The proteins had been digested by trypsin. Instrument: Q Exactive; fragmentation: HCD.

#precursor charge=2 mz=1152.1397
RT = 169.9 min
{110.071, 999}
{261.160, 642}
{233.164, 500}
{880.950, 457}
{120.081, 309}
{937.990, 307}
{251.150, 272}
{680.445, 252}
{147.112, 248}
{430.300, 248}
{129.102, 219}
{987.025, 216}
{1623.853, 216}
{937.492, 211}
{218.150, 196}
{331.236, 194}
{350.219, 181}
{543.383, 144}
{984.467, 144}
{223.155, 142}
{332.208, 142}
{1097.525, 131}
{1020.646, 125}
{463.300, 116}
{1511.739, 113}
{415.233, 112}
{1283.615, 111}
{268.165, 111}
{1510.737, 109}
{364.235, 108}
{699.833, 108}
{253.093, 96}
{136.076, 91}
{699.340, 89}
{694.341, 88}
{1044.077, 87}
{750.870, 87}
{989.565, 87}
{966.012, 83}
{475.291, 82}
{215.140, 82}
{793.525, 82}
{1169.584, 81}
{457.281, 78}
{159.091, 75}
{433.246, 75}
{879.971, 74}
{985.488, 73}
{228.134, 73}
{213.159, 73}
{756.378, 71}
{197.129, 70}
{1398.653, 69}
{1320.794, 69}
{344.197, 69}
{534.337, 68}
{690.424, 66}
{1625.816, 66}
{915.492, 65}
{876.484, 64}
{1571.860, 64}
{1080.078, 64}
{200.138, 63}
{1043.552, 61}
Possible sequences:
#1 IFITAGEHDLADNIIHLVLAK | 0.99
Elemental formula: C106H171N27O30
Mass error: -1.6 ppm
Matched intensity: 79%
Bonds covered: 13 of 20
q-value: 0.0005
Measured neutral mass: 2302.265 Da
Order taken from the database: I1-F2, I3-T4, A5-E7, H8-D9, L10-D12
Annotation:
{110.071, 999} (Imm-H)
{261.160, 642} (b_2+)
{233.164, 500} (a_2+)
{880.950, 457} (b_16++)
{120.081, 309} (Imm-F)
{937.990, 307} (b_17++ iso1)
{251.150, 272} (internal IH)
{680.445, 252} (y_6+)
{147.112, 248} (y_1+)
{430.300, 248} (y_4+)
{129.102, 219} (y_1-H2O+)
{987.025, 216} (b_18++)
{1623.853, 216} (b_15+)
{937.492, 211} (b_17++)
{218.150, 196} (y_2+)
{331.236, 194} (y_3+)
{350.219, 181} (internal HLV)
{543.383, 144} (y_5+)
{984.467, 144} (b_9+)
{223.155, 142} (internal IH-CO)
{332.208, 142} (?)
{1097.525, 131} (?)
{1020.646, 125} (y_9+)
{463.300, 116} (internal IHLV)
{1511.739, 113} (b_14+ iso1)
{415.233, 112} (?)
{1283.615, 111} (b_12+)
{268.165, 111} (?)
{1510.737, 109} (b_14+)
{364.235, 108} (internal IIH)
{699.833, 108} (?)
{253.093, 96} (internal HD)
{136.076, 91} (?)
{699.340, 89} (b_13++)
{694.341, 88} (?)
{1044.077, 87} (?)
{750.870, 87} (?)
{989.565, 87} (?)
{966.012, 83} (?)
{475.291, 82} (b_4+)
{215.140, 82} (internal IT)
{793.525, 82} (y_7+)
{1169.584, 81} (?)
{457.281, 78} (b_4-H2O+)
{159.091, 75} (?)
{433.246, 75} (internal FITA)
{879.971, 74} (?)
{985.488, 73} (?)
{228.134, 73} (internal NI)
{213.159, 73} (internal LV)
{756.378, 71} (?)
{197.129, 70} (internal IT-H2O)
{1398.653, 69} (?)
{1320.794, 69} (?)
{344.197, 69} (?)
{534.337, 68} (?)
{690.424, 66} (?)
{1625.816, 66} (?)
{915.492, 65} (?)
{876.484, 64} (?)
{1571.860, 64} (y_14+)
{1080.078, 64} (?)
{200.138, 63} (y_2-H2O+)
{1043.552, 61} (b_19++)